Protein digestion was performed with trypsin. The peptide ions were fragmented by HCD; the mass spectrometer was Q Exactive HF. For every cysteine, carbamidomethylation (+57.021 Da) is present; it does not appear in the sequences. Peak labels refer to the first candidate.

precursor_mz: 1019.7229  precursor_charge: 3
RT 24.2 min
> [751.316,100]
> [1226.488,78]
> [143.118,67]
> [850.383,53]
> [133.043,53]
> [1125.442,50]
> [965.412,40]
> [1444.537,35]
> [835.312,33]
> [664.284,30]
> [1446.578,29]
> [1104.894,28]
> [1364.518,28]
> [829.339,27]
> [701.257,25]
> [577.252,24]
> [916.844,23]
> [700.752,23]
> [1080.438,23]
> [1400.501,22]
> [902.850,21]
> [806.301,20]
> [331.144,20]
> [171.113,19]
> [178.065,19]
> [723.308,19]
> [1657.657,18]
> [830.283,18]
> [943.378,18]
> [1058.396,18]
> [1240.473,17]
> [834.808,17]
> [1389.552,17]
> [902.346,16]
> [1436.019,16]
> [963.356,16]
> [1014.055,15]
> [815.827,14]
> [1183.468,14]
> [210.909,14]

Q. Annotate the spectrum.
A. 577.252 y5; 664.284 y6 +S; 751.316 y7 +S; 850.383 y8 +V; 965.412 y9 +D; 1125.442 y10 +C; 1226.488 y11 +T; 1389.552 y12 +Y; 1446.578 y13 +G; 1657.657 y15 +PN; 829.339 y15^2; 171.113 b2 +AV; 331.144 b3 +C; 943.378 b8; 1080.438 b9 +H; 1240.473 b10 +C; 1400.501 b11 +C; 700.752 b11^2; 806.301 b13^2 +PN; 834.808 b14^2 +G; 143.118 a2; 1014.055 precursor-NH3^3; 133.043 imm C(cam); 701.257 b11^2+i; 835.312 b14^2+i

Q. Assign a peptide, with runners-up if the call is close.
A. AVCCSDHIHCCPNGYTCDVSSGACNR
ID confidence: very high

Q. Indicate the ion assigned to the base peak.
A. The peak at m/z 751.316 is the ion y7, which here means the last 7 residues (SSGACNR), charge 1+.